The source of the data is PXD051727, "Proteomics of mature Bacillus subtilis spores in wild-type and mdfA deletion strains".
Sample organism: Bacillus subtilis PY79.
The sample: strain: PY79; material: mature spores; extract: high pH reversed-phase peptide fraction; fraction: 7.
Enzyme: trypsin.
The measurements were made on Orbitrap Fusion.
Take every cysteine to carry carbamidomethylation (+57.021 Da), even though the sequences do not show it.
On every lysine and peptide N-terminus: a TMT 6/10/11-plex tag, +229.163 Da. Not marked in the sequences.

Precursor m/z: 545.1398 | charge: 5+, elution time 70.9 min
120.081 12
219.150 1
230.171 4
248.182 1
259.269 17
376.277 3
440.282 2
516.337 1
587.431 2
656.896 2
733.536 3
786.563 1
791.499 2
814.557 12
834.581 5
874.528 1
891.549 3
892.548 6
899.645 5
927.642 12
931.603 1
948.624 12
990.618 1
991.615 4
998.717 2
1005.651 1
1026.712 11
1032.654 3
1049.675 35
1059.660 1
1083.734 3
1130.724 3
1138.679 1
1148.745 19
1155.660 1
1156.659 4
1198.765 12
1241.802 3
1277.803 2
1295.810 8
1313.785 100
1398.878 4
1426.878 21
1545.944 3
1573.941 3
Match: KVQLVGDDLFVTNTKK, probability 0.99
PTMs: only the fixed ones
Chemical formula: C113[13C]16H217N25[15N]4O33
Calculated mass: 2720.6612 Da
Source protein: Enolase (eno, P37869)
Taxon: Bacillus subtilis
Neutral mass: 2720.663 Da
Order not fixed by the main ion series: V2-Q3
Ions assigned: imm(F) (120.081), intact tag (230.171), y1 (376.277), y5-H2O++ (516.337), b1 (587.431), y2 (733.536), a3 (786.563), b3 (814.557), y3 (834.581), a4 (899.645), b4 (927.642), y4-NH3 (931.603), y4 (948.624), a5 (998.717), b5 (1026.712), y5-NH3 (1032.654), y5 (1049.675), b6 (1083.734), y6-H2O (1130.724), y6 (1148.745), b7 (1198.765), y7-H2O (1277.803), y7 (1295.810), b8 (1313.785), a9 (1398.878), b9 (1426.878), a10 (1545.944), b10 (1573.941)